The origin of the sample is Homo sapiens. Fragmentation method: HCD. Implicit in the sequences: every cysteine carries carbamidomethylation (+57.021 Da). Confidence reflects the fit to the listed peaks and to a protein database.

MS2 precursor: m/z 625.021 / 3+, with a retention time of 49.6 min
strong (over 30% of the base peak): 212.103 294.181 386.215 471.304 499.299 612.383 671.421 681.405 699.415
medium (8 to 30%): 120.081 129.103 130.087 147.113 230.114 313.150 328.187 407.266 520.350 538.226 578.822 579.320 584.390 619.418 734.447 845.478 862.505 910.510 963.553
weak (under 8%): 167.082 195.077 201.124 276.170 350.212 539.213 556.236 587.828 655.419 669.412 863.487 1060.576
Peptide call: RTQILSPNTQDVLIFK (prob. 99%)
Monoisotopic mass: 1872.0469 Da | Intensity explained: 94% | Protein match: N-acetylgalactosamine kinase (GALK2, Q01415) | Position in protein: 312-327 | Taxon: Homo sapiens | Observed mass: 1872.041 Da | Order not shown by the fragments: R1-Q3, P7-N8
Ion assignments:
y1: 147.113
y2: 294.181
y3: 407.266
y4: 520.350
y5: 619.418
y6: 734.447
y7: 862.505
y8: 963.553
y10(2+): 587.828
b3: 386.215
b4: 499.299
b5: 612.383
b6: 699.415
b6(2+): 350.212
b8: 910.510
y1-18: 129.103
y1-17: 130.087
y2-18: 276.170
y7-17: 845.478
y9-17: 1060.576
y10-18(2+): 578.822
y10-17(2+): 579.320
b6-18: 681.405
a4: 471.304
a5: 584.390
a6: 671.421
LS internal: 201.124
PN internal: 212.103
TQ internal: 230.114
PNT internal: 313.150
DVL internal: 328.187
PNTQD internal: 556.236
immonium F: 120.081